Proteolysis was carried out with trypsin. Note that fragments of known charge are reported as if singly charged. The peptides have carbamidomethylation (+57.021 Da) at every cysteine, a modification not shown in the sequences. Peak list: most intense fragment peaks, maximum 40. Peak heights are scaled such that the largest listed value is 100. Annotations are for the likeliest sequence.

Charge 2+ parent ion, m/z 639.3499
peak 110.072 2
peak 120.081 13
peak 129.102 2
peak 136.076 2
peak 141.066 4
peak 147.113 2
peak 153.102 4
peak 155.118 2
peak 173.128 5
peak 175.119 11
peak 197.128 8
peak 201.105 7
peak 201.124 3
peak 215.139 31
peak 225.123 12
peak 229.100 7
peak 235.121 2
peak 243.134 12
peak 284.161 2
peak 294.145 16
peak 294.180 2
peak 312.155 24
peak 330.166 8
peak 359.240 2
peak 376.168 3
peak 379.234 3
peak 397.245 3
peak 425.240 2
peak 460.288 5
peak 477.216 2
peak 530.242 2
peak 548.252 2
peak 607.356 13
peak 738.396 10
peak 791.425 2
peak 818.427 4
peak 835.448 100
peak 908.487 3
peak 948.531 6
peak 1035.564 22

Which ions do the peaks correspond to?
175.119: y1; 359.240: y3; 460.288: y4; 607.356: y5; 738.396: y6; 835.448: y7; 948.531: y8; 1035.564: y9; 243.134: b2; 330.166: b3; 225.123: b2-18; 312.155: b3-18; 425.240: b4-18; 215.139: a2; 173.128: internal-LS-28; 201.105: internal-PM-28; 201.124: internal-LS; 229.100: internal-PM; 376.168: internal-PMF; 477.216: internal-PMFT; 548.252: internal-PMFTA; 120.081: immonium F

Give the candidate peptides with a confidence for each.
ELSLPMFTALR - 99%

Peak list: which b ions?
b2 and b3.